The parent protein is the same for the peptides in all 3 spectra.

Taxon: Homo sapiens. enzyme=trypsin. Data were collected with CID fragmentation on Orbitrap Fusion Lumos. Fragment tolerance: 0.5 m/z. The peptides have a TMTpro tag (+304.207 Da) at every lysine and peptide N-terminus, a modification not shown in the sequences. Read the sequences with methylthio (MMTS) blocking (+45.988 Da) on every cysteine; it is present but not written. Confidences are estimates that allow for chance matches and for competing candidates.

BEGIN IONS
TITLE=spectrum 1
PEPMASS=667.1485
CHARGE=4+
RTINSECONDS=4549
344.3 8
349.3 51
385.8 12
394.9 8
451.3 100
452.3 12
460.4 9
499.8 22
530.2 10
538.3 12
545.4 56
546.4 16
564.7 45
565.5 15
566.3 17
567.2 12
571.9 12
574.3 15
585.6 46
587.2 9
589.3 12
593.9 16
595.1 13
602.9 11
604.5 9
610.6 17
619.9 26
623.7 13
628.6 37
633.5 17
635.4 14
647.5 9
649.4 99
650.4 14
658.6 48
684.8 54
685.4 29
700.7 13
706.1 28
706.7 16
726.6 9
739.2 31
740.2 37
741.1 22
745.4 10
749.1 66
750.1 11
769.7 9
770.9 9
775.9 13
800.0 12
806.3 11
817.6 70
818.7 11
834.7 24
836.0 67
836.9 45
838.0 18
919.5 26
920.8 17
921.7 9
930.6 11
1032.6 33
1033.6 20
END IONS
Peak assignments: {"451.3": "y1 +K", "566.3": "y2 +D", "628.6": "y5++ +QEK", "749.1": "y7++ +QL", "817.6": "y8++ +H", "545.4": "y8+++", "930.6": "y10++ +LI", "604.5": "b3 +GEL", "806.3": "b5 +TT", "919.5": "b6 +L", "1032.6": "b7 +I", "585.6": "b8++ +H", "649.4": "b9++ +Q", "706.1": "b10++ +L", "834.7": "b12++ +QE", "739.2": "b14+++ +KD", "499.8": "y3++ or y7+++", "452.3": "y1 isotope", "1033.6": "b7 isotope"}
Proposed peptide: GELTTLIHQLQEKDK
Match confidence: 0.99

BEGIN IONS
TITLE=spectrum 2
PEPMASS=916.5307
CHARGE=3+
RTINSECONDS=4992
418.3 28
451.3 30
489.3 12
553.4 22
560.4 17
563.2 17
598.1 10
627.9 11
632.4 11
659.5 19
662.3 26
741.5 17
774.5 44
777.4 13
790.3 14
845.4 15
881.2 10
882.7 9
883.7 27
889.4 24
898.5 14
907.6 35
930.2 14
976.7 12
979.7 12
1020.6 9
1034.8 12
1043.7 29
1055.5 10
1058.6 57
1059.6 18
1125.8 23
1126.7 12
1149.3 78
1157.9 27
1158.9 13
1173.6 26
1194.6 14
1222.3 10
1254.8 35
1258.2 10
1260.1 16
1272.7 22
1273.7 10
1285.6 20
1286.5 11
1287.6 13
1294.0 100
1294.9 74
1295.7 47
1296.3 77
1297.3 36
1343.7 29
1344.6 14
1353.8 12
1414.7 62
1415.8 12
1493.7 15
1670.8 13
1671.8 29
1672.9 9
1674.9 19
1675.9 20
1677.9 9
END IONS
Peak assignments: {"451.3": "y1 +K", "883.7": "y2 +K", "1125.8": "y4 +EL", "1254.8": "y5 +E", "627.9": "y5++", "1353.8": "y6 +V", "777.4": "y8++ +SL", "930.2": "y11++ +SFA", "1043.7": "y13++ +QV", "662.3": "b3 +QND", "790.3": "b4 +Q", "889.4": "b5 +V", "1194.6": "b8 +SFA", "598.1": "b8++", "1493.7": "b11 +SLV", "1149.3": "b15++", "1034.8": "y13-H2O++", "632.4": "b9-H2O++", "979.7": "y12++ or y3-NH3", "1126.7": "y4 isotope"}
Proposed peptide: QNDQVSFASLVEELKK
Match confidence: 0.99

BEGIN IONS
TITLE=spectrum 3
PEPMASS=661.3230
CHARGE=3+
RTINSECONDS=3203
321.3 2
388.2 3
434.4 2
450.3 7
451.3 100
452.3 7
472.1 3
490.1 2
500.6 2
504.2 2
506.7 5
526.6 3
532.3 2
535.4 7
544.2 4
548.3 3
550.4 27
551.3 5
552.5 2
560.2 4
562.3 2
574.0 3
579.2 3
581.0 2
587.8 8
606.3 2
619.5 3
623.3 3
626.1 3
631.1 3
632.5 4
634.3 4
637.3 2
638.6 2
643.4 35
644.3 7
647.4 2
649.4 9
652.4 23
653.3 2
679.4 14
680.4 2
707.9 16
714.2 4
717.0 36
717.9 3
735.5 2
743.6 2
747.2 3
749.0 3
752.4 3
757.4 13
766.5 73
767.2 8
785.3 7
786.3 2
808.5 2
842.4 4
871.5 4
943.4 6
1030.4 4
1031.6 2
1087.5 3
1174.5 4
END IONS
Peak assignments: {"451.3": "y1 +K", "550.4": "y2 +V", "679.4": "y3 +E", "808.5": "y4 +E", "714.2": "b3 +ECM", "785.3": "b4 +A", "842.4": "b5 +G", "943.4": "b6 +T", "1030.4": "b7 +S", "1087.5": "b8 +G", "544.2": "b8++", "1174.5": "b9 +S", "652.4": "b10++ +E", "717.0": "b11++ +E", "766.5": "b12++ +V", "643.4": "b10-H2O++", "707.9": "b11-H2O++", "757.4": "b12-H2O++", "452.3": "y1 isotope", "551.3": "y2 isotope", "680.4": "y3 isotope", "786.3": "b4 isotope"}
Proposed peptide: ECMAGTSGSEEVK
Match confidence: 0.99

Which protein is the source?
Kinectin (KTN1, Q86UP2).

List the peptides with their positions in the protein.
GELTTLIHQLQEKDK (325-339), QNDQVSFASLVEELKK (786-801), ECMAGTSGSEEVK (1104-1116).

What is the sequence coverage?
Out of 1357 residues, 44; that is 3%.